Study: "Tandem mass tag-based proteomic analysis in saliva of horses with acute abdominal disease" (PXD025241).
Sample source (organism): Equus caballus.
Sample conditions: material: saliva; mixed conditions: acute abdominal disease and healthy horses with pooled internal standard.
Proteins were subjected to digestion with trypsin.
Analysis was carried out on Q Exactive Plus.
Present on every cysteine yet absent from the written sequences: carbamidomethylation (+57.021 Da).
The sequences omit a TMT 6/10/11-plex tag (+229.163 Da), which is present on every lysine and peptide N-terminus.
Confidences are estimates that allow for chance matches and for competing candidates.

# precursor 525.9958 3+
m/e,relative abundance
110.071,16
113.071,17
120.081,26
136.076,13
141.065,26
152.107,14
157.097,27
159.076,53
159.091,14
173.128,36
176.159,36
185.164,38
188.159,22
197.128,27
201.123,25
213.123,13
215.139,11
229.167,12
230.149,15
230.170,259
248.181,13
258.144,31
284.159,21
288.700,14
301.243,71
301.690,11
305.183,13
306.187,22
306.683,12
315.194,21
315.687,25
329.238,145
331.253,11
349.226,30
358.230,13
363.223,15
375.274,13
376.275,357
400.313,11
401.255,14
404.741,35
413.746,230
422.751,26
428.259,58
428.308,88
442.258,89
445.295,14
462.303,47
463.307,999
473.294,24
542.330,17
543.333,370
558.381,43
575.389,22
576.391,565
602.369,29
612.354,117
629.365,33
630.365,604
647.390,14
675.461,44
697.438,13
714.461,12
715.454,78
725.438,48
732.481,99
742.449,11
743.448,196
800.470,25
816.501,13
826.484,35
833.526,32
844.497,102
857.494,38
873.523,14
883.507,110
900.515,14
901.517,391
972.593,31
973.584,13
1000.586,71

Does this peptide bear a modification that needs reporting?
None to report.

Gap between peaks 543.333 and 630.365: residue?
The two peaks differ by 87.032; this matches serine (S), residue mass 87.032.

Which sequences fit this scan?
VVDSLTGVLSK (prob. 0.99)

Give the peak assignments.
y1 at 376.275; y2 at 463.307; y3 at 576.391; y3++ at 288.700; y4 at 675.461; y5 at 732.481; y6 at 833.526; b1 at 329.238; b2 at 428.308; b3 at 543.333; b4 at 630.365; b5 at 743.448; b6 at 844.497; b7 at 901.517; b8 at 1000.586; y2-H2O at 445.295; y3-H2O at 558.381; y5-NH3 at 715.454; y5-NH3++ at 358.230; y6-NH3 at 816.501; b4-H2O at 612.354; b5-H2O at 725.438; b6-H2O at 826.484; b7-H2O at 883.507; a1 at 301.243; a2 at 400.313; a4 at 602.369; a7 at 873.523; a8 at 972.593; internal TG-H2O at 141.065; internal GV at 157.097; internal TG at 159.076; internal SL-CO at 173.128; internal LT-H2O at 197.128; internal SL at 201.123; internal LT at 215.139; internal TGV at 258.144; intact tag at 230.170